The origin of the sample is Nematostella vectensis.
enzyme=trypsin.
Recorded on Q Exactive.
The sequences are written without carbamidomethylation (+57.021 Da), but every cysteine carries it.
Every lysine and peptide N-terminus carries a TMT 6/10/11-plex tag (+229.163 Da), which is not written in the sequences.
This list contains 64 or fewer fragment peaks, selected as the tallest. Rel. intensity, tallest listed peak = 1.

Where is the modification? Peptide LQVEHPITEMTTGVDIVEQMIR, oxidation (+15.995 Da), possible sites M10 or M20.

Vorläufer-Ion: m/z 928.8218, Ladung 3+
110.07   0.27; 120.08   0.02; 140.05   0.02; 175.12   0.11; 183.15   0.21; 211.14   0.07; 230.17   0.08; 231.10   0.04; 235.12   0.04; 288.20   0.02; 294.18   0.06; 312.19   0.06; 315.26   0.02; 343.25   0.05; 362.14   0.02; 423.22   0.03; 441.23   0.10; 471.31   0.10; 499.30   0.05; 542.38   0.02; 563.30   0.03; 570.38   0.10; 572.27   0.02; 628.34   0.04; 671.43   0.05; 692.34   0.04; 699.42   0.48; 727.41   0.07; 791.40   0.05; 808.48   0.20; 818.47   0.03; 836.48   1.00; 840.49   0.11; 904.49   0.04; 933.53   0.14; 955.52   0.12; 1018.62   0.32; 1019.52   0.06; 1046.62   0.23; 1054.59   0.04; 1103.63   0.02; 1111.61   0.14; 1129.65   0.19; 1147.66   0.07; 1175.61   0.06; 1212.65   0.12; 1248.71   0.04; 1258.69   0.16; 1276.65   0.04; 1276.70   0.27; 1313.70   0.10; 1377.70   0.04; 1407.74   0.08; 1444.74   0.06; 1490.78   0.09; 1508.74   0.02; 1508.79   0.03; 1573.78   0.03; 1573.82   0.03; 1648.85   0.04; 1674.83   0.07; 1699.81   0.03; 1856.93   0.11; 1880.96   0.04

When tested against y8 at 1019.52, y10 at 1175.61 and b10 at 1407.74, the placement at M20 holds and the placement at M10 does not. The position is M20, as in LQVEHPITEMTTGVDIVEQM(ox)IR.

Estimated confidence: 0.99
Assigned peaks: {"836.48": "b5", "699.42": "b4", "1018.62": "a7", "110.07": "imm H", "1276.70": "b9", "1046.62": "b7", "183.15": "int. PI-CO", "808.48": "a5", "1129.65": "b8-H2O", "1258.69": "b9-H2O", "1111.61": "y10-CH4SO", "933.53": "b6", "955.52": "y8-CH4SO", "1212.65": "y11-CH4SO", "840.49": "y7-CH4SO", "175.12": "y1", "1313.70": "y12-CH4SO", "471.31": "b2", "441.23": "int. PITE", "570.38": "b3", "1490.78": "b11-H2O", "230.17": "tag ion", "1407.74": "b10", "211.14": "int. PI", "1147.66": "b8", "1674.83": "y15-CH4SO", "727.41": "y6-CH4SO", "294.18": "int. PIT-H2O", "1444.74": "y13-CH4SO", "312.19": "int. PIT", "1175.61": "y10", "1019.52": "y8", "791.40": "y6", "499.30": "y4-CH4SO", "343.25": "b1", "671.43": "a4", "628.34": "y5-CH4SO", "1377.70": "y12", "1054.59": "y9-CH4SO", "904.49": "y7", "1248.71": "a9", "1276.65": "y11", "235.12": "int. HP", "231.10": "int. TE", "1648.85": "b13-H2O", "1880.96": "b15", "692.34": "y5", "563.30": "y4", "1573.78": "y14-CH4SO", "818.47": "b5-H2O", "1508.79": "b11", "572.27": "int. PITEM", "288.20": "y2", "542.38": "a3", "315.26": "a1", "1508.74": "y13", "362.14": "int. TEM"}